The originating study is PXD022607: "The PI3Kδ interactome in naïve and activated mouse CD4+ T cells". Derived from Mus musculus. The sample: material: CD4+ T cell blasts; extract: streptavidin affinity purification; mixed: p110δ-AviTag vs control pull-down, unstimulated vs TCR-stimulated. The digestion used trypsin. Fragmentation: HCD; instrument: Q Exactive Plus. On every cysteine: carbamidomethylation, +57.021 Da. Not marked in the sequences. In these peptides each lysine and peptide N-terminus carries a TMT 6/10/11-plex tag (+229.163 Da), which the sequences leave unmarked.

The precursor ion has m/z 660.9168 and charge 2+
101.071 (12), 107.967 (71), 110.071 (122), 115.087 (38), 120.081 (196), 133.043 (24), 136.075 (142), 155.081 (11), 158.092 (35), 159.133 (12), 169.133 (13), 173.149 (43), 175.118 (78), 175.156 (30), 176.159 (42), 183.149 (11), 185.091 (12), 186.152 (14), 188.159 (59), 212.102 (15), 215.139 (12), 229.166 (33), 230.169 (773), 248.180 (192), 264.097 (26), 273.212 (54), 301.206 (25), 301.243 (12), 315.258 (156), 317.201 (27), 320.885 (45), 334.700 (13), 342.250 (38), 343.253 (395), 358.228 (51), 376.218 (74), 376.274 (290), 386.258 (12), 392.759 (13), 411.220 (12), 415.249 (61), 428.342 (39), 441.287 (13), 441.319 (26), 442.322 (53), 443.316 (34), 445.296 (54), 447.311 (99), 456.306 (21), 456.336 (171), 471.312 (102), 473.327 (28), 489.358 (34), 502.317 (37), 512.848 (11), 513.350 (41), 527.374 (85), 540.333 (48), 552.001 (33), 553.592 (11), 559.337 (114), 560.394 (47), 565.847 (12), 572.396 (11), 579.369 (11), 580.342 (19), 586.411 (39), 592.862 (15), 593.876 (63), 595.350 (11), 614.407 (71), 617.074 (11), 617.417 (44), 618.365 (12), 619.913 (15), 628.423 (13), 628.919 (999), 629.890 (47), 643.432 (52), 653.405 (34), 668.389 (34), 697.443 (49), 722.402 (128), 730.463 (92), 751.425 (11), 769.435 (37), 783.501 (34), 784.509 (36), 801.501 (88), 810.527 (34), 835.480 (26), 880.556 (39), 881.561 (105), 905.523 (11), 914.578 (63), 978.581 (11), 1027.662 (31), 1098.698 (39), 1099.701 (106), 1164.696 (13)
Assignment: LLASM[Oxidation]LAK, almost certain
Explained intensity: 53%
Backbone bonds with an ion: 7 of 7
Protein: Phosphoribosyl pyrophosphate synthase-associated protein 1 (Prpsap1, Q9D0M1)
Position in protein: 117-124
Observed mass: 1319.819 Da
Peak annotations: 230.17 intact tag, 315.26 a1, 343.25 b1, 376.27 y1, 428.34 a2, 447.31 y2, 456.34 b2, 527.37 b3, 560.39 y3, 586.41 a4, 614.41 b4, 628.92 prec-CH4SO++, 643.43 y4-CH4SO, 697.44 b5-CH4SO, 730.46 y5-CH4SO, 801.50 y6-CH4SO, 810.53 b6-CH4SO, 881.56 b7-CH4SO, 914.58 y7-CH4SO, 978.58 y7